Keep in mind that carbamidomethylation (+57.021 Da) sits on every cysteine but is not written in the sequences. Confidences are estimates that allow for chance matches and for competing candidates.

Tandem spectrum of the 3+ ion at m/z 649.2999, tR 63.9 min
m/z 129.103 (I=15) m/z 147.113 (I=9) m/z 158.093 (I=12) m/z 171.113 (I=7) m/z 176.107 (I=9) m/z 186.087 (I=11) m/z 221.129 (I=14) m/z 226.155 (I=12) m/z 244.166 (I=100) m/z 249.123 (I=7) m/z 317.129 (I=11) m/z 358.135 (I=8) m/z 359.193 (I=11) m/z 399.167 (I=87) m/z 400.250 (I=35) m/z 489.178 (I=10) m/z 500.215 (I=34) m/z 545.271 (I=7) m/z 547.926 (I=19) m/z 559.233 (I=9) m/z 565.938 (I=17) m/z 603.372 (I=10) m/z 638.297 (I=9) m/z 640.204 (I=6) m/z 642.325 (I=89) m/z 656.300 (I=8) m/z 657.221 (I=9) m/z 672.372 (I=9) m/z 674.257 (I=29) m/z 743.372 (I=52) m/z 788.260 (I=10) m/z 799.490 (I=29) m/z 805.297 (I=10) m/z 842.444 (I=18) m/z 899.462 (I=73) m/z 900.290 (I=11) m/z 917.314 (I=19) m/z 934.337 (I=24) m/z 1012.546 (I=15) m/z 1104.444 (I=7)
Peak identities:
m/z 147.113: y1
m/z 244.166: y2
m/z 359.193: y3
m/z 545.271: y4
m/z 642.325: y5
m/z 743.372: y6
m/z 842.444: y7
m/z 899.462: y8
m/z 1012.546: y9
m/z 186.087: b2
m/z 317.129: b3
m/z 559.233: b5
m/z 674.257: b6
m/z 805.297: b7
m/z 934.337: b8
m/z 1104.444: b10
m/z 129.103: y1-H2O
m/z 226.155: y2-H2O
m/z 917.314: b8-NH3
m/z 158.093: a2
m/z 171.113: internal IG
m/z 358.135: internal NQD
m/z 399.167: internal PWD
m/z 489.178: internal MNQD
m/z 500.215: internal TPWD
Sequence: NAMNQDMEIGVTPWDPK, probability 0.99
Modified residues: none | Theoretical neutral mass: 1944.8710 Da | Precursor mass error: +3.5 ppm | Intensity explained: 77% | Protein: G protein-activated inward rectifier potassium channel 4 (KCNJ5, P48544) | Species: Homo sapiens | Residues the ladder does not order: N1-A2, N4-Q5

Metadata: The material is from Homo sapiens. Proteolysis was carried out with trypsin. For these spectra the fragmentation method was HCD.